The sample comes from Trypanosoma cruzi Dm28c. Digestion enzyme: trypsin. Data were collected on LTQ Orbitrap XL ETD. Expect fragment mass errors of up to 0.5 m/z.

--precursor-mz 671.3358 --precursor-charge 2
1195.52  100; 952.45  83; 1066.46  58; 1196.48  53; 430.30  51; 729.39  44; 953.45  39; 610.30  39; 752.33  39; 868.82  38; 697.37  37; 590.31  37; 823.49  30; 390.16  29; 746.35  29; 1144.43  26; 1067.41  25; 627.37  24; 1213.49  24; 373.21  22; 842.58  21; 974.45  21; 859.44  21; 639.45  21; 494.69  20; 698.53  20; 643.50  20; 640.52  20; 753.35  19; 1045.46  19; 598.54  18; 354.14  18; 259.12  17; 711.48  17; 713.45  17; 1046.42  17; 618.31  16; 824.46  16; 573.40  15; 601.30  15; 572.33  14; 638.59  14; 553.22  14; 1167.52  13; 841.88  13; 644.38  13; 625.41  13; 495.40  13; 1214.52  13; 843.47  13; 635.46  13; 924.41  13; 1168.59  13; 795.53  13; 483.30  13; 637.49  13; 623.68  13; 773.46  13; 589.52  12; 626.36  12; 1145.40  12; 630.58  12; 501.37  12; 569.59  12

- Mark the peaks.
  390.16 y3
590.31 y5
746.35 y6
859.44 y7
430.30 y7 2+
494.69 y8 2+
354.14 b3
483.30 b4
752.33 b6
823.49 b7
952.45 b8
1066.46 b9
1195.52 b10
259.12 y2-NH3
924.41 a8
1167.52 a10
753.35 b6 isotope
824.46 b7 isotope
953.45 b8 isotope
1067.41 b9 isotope
1196.48 b10 isotope

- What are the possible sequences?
  [Gln->pyro-Glu]-QLEELRAENEK (0.99)

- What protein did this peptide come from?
  Flagellar attachment zone protein 1 conserved domain-containing protein (C4B63_49g71, A0A2V2V4Z1), residues 1622 to 1632.

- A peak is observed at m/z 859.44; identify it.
  The peak at m/z 859.44 is assigned to y7, which represents the last 7 residues (LRAENEK), charge 1+.